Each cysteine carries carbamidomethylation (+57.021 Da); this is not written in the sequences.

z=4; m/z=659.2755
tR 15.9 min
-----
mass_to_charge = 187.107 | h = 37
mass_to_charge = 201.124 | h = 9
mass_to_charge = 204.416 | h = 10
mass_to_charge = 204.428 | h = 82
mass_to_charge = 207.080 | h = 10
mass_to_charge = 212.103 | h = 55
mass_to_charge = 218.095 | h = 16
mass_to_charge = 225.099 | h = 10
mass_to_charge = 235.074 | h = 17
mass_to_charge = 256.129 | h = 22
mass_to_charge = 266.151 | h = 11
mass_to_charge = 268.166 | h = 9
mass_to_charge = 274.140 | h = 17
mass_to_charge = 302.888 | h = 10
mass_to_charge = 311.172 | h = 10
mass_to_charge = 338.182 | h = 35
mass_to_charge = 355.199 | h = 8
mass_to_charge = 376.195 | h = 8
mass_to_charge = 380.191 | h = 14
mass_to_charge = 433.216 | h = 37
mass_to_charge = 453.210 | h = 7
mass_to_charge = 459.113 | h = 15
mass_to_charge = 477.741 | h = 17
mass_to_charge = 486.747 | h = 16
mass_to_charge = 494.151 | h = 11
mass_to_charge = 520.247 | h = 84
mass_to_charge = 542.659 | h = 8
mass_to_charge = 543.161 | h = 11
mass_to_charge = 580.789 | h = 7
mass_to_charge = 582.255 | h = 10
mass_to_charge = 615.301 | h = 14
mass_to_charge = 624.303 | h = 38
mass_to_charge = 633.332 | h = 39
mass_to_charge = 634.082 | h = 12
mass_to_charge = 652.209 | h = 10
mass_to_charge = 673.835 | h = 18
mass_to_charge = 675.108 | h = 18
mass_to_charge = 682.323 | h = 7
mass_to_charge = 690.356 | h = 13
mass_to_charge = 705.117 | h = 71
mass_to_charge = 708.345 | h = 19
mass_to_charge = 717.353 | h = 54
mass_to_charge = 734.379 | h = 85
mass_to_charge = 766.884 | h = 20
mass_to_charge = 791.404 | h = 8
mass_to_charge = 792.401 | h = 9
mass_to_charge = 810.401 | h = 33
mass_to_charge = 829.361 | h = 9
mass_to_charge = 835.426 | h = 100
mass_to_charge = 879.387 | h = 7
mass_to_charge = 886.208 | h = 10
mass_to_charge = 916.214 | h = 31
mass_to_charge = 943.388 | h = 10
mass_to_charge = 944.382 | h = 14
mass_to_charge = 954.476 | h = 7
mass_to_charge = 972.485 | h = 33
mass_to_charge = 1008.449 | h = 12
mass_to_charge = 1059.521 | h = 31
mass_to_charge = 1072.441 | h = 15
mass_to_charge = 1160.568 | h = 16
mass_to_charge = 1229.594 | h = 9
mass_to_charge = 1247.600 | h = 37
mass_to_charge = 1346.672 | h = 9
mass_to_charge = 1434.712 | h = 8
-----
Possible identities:
- M(ox)SGECAPNVSVSVSTSHTTISGGGSR with an iron(III) ion in place of three protons (+52.911 Da) (unlocalised)	90%
Explained peaks: [(376.195, "y4"), (433.216, "y5"), (520.247, "y6"), (633.332, "y7"), (734.379, "y8"), (835.426, "y9"), (972.485, "y10"), (486.747, "y10++"), (1059.521, "y11"), (1160.568, "y12"), (580.789, "y12++"), (1247.600, "y13"), (624.303, "y13++"), (1346.672, "y14"), (673.835, "y14++"), (717.353, "y15++"), (766.884, "y16++"), (810.401, "y17++"), (235.074, "b2"), (634.082, "b5"), (705.117, "b6"), (916.214, "b8"), (954.476, "y10-H2O"), (477.741, "y10-H2O++"), (1229.594, "y13-H2O"), (615.301, "y13-H2O++"), (708.345, "y15-H2O++"), (207.080, "a2"), (187.107, "int. VS"), (201.124, "int. IS"), (212.103, "int. PN"), (225.099, "int. SH"), (256.129, "int. SVS-H2O"), (274.140, "int. SVS"), (311.172, "int. PNV")]

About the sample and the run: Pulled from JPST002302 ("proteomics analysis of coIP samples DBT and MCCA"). Organism: Mus musculus. Proteins were subjected to digestion with trypsin. Mass spectrometer Q Exactive, fragmentation HCD.